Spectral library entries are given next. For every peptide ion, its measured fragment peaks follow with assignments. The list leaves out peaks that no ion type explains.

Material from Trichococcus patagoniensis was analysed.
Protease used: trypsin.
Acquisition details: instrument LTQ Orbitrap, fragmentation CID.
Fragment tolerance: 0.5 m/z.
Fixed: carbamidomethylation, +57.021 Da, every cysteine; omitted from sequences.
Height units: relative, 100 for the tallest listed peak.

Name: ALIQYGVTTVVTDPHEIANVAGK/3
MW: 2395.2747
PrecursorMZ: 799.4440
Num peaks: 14
524.02 17 b10++
576.02 21 y11++
626.21 6 y12++
675.93 22 y13++
700.37 11 y20+++
725.45 12 y14++
738.03 46 y21+++
776.07 21 y15++ or y22+++
826.43 44 y16++
876.07 13 y17++
904.61 100 y18++
910.53 7 b17-H2O++
986.20 92 y19++
1050.14 66 y20++
Chance of being right: 90%

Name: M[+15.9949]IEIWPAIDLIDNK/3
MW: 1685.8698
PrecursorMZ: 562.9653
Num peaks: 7
428.87 92 b7++
599.44 100 b10++
649.22 40 y11++
713.79 19 y12++ or b12++
830.12 40 y7
857.08 93 b7
1085.09 63 b9
Chance of being right: 99%

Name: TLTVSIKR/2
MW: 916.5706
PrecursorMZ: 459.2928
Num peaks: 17
175.20 7 y1
187.10 36 a2
214.91 21 b2
298.02 8 b3-H2O
303.27 5 y2
315.94 11 b3
343.27 14 y6-H2O++
352.22 54 y6++
397.12 9 b4-H2O
416.34 6 y3
450.42 100 prec-H2O++
503.35 38 y4
504.45 4 y4 iso1
602.28 30 y5
603.43 4 y5 iso1
703.38 95 y6
704.57 12 y6 iso1
Chance of being right: 99%